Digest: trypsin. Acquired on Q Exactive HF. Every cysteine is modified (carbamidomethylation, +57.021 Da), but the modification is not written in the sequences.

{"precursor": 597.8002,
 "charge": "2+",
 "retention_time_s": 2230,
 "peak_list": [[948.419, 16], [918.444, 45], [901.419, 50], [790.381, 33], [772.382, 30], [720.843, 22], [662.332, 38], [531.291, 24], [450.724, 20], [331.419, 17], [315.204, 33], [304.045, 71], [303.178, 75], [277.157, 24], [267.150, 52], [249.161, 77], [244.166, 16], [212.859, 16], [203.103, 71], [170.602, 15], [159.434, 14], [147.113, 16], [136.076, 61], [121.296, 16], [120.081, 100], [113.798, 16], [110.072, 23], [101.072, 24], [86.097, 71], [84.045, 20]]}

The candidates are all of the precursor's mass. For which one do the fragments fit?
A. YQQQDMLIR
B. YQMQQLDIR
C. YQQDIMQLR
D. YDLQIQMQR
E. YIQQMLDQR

It is E, YIQQMLDQR.

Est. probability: 0.99
Assignments: 84.045: imm(Q-NH3) | 86.097: imm(L/I) | 101.072: imm(Q) | 136.076: imm(Y) | 249.161: a2 | 277.157: b2 | 303.178: y2 | 450.724: y7-H2O++ | 531.291: y4 | 662.332: y5 | 772.382: y6-H2O | 790.381: y6 | 901.419: y7-NH3 | 918.444: y7